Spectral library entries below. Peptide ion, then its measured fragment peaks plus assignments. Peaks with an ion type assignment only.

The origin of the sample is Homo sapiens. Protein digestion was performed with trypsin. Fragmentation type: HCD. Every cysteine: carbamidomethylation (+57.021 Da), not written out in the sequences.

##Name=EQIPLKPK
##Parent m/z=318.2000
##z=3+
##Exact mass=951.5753
m/z, abundance, label
129.103, 0.37, y1-H2O
130.087, 0.04, y1-NH3
147.114, 0.06, y1
183.150, 0.13, int IP-CO
211.145, 0.07, int IP
226.156, 0.16, y2-H2O
227.139, 0.02, y2-NH3
240.099, 0.25, b2-H2O
242.187, 0.02, int LK
243.177, 0.04, y4(2+)
244.167, 0.31, y2
291.704, 1.00, y5(2+)
339.241, 0.06, int PLK
348.245, 0.04, y6(2+)
353.183, 0.02, b3-H2O
354.251, 0.04, y3-H2O
372.263, 0.18, y3
403.762, 0.04, y7-NH3(2+)
467.335, 0.05, y4-H2O
485.347, 0.21, y4
582.402, 0.18, y5
$$$$
Probability: 99%

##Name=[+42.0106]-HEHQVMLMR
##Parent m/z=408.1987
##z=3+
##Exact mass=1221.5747
m/z, abundance, label
101.071, 0.52, Imm-Q
104.053, 0.24, Imm-M
110.072, 0.57, Imm-H
152.082, 0.60, a1
158.092, 0.13, y1-NH3
175.119, 0.54, y1
217.137, 0.23, int ML-CO
223.592, 0.17, b3(2+)
245.131, 0.19, int ML
249.098, 0.14, int EH-H2O
267.108, 0.11, int EH
287.622, 0.61, b4(2+)
289.132, 0.22, y2-NH3
291.108, 0.46, b2-H2O
306.159, 0.25, y2
309.119, 0.23, b2
337.156, 0.08, b5(2+)
402.216, 0.09, y3-NH3
402.523, 0.07, p-NH3(3+)
419.243, 0.55, y3
428.167, 0.52, b3-H2O
446.178, 0.36, b3
550.284, 1.00, y4
556.227, 0.14, b4-H2O
574.237, 0.10, b4
649.352, 0.30, y5
760.384, 0.10, y6-NH3
777.411, 0.08, y6
$$$$
Probability: 99%

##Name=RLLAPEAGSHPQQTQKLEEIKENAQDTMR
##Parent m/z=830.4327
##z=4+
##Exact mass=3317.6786
m/z, abundance, label
110.072, 0.24, Imm-H
175.120, 0.10, y1
407.208, 0.29, y3
507.779, 0.13, b10-H2O(2+)
516.786, 0.24, b10(2+)
546.761, 0.17, y9(2+)
603.303, 0.20, y10(2+)
619.347, 0.10, b17(3+)
629.344, 0.08, b12(2+)
629.843, 0.09, b12(2+) iso1
650.292, 0.09, y5
662.358, 0.12, b18(3+)
680.412, 0.14, b6
693.371, 0.14, b13(2+)
705.373, 0.11, b19(3+)
721.334, 0.16, y6
743.072, 0.19, b20(3+)
763.055, 0.40, y19(3+)
785.770, 0.28, b21(3+)
786.101, 0.46, b21(3+) iso1
798.920, 0.07, b15-H2O(2+)
807.928, 0.22, b15(2+)
825.937, 0.18, p-H2O(4+)
826.179, 0.68, p-NH3(4+)
826.428, 1.00, p-NH3(4+) iso1
828.785, 0.19, b22(3+)
835.376, 0.37, y7
866.793, 0.09, b23(3+)
871.974, 0.12, b16(2+)
880.441, 0.08, y23(3+)
880.772, 0.15, y23(3+) iso1
895.503, 0.27, b9
964.420, 0.65, y8
971.513, 0.10, b26(3+)
971.841, 0.25, b26(3+) iso1
993.038, 0.12, b18(2+)
1004.574, 0.11, a10
1031.523, 0.09, y17(2+)
1032.561, 0.57, b10
1057.557, 0.18, b19(2+)
1092.516, 0.44, y9
1114.097, 0.09, b20(2+)
1135.559, 0.08, y19-NH3(2+)
1144.074, 0.49, y19(2+)
1205.599, 0.11, y10
$$$$
Probability: 99%

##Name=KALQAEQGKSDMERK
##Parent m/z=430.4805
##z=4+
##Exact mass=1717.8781
m/z, abundance, label
129.104, 0.51, y1-H2O
183.115, 0.08, b2-NH3
186.125, 0.08, int GK
242.152, 0.06, int LQ
282.155, 0.28, y4(2+)
296.201, 0.06, b3-NH3
303.217, 0.11, y2
313.226, 0.13, b3
424.260, 0.23, b4-NH3
426.226, 0.15, p-NH3(4+)
426.476, 0.14, p-NH3(4+) iso1
432.260, 0.13, y3
441.286, 0.16, b4
447.236, 0.07, y7(2+)
475.744, 0.44, y8(2+)
495.298, 0.19, b5-NH3
512.324, 0.20, b5
530.769, 0.35, y9-H2O(2+)
531.263, 1.00, y9-NH3(2+)
539.774, 0.30, y9(2+)
563.302, 0.19, y4
578.806, 0.09, b11(2+)
595.292, 0.38, y10-H2O(2+)
604.296, 0.17, y10(2+)
631.303, 0.09, y11-NH3(2+)
639.814, 0.33, y11(2+)
641.370, 0.07, b6
678.325, 0.13, y5
695.334, 0.26, y12-NH3(2+)
703.846, 0.08, y12(2+)
704.341, 0.10, y12(2+) iso1
765.362, 0.39, y6
950.476, 0.09, y8
$$$$
Probability: 99%